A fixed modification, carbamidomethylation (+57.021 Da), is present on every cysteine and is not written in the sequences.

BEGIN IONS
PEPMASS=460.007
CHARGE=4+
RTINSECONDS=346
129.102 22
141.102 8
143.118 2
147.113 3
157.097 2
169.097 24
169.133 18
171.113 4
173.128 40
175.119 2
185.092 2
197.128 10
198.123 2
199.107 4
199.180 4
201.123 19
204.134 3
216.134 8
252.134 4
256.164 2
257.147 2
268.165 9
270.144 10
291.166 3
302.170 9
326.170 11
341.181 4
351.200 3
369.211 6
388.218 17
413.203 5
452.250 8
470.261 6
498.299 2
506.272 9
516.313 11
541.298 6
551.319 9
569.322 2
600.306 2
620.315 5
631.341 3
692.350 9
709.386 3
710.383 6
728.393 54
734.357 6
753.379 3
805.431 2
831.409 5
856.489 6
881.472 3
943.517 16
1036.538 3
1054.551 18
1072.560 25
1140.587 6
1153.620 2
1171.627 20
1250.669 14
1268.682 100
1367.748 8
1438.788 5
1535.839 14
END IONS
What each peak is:
mz,ion
147.11,y1+
204.13,y2+
291.17,y3+
388.22,y4+
516.31,y5+
631.34,y6+
728.39,y7+
856.49,y8+
943.52,y9+
1072.56,y10+
1171.63,y11+
1268.68,y12+
1367.75,y13+
1438.79,y14+
1535.84,y15+
201.12,b2+
302.17,b3+
470.26,b5+
129.10,y1-H2O+
498.30,y5-H2O+
710.38,y7-H2O+
1054.55,y10-H2O+
1153.62,y11-H2O+
1250.67,y12-H2O+
452.25,b5-H2O+
551.32,b6-H2O+
173.13,a2+
141.10,internal PA-CO
143.12,internal AV-CO
157.10,internal PS-CO
169.10,internal PA
169.13,internal VP-CO
171.11,internal AV
185.09,internal PS
197.13,internal VP
198.12,internal SK-H2O
199.11,internal TP
216.13,internal SK
252.13,internal TPA-H2O
268.17,internal PAV
270.14,internal TPA
326.17,internal PVE
341.18,internal KPD
369.21,internal TPAV
413.20,internal PVES
541.30,internal PVESK
First choice: SLTPAVPVESKPDKPSGK
ID confidence: 99%
Molecular formula: C81H137N21O27 | Calculated monoisotopic mass: 1835.9993 Da | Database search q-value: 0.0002 | Neutral mass: 1835.999 Da | Order not shown by the fragments: S1-L2

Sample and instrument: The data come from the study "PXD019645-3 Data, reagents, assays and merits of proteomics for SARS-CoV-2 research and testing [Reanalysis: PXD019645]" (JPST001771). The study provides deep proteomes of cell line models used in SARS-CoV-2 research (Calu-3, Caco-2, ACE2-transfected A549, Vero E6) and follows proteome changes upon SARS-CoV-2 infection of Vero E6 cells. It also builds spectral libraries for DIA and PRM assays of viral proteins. Recorded for this sample: material: cells. The sample was digested using trypsin. MS/MS acquired on Orbitrap Fusion Lumos.